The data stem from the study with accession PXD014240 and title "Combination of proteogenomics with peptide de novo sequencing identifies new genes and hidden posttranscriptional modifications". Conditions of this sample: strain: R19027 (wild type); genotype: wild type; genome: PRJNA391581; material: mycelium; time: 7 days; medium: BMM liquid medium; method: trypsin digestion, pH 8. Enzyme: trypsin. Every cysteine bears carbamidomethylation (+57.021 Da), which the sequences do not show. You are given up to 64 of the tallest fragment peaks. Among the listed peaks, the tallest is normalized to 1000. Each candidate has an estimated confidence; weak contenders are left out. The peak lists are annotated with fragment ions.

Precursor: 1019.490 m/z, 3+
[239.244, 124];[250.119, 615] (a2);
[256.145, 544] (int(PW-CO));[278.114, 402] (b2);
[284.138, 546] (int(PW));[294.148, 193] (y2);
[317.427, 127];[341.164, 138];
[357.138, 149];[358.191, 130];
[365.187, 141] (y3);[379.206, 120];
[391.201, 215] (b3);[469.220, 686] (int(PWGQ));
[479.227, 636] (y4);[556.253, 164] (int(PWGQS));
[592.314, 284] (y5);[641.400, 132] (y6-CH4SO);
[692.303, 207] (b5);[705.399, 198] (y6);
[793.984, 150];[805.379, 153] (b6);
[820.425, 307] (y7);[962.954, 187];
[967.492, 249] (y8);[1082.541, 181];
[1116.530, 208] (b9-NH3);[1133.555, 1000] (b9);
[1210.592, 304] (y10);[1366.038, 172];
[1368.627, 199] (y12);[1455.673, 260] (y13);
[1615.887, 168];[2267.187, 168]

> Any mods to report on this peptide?
Yes. On the peptide: oxidation on M25.

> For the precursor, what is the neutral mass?
3055.448 Da, which is the difference m/z − 1.00728 multiplied by 3.

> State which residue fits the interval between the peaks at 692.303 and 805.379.
Subtraction gives 113.076, which matches the residue mass of leucine or isoleucine (L/I) (113.084).

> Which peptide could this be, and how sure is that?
{"NYLDWLTNIPWGQSSAENFDILNAM[Oxidation]K": "99%"}

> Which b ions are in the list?
b2, b3, b5, b6 and b9.

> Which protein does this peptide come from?
Lon protease homolog, mitochondrial (PIM1, A0A8S9A5D7), residues 530 to 555.

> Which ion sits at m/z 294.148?
The signal at m/z 294.148 is annotated y2: the last 2 residues (MK), charge 1+.

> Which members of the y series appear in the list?
y2, y3, y4, y5, y6, y7, y8, y10, y12 and y13.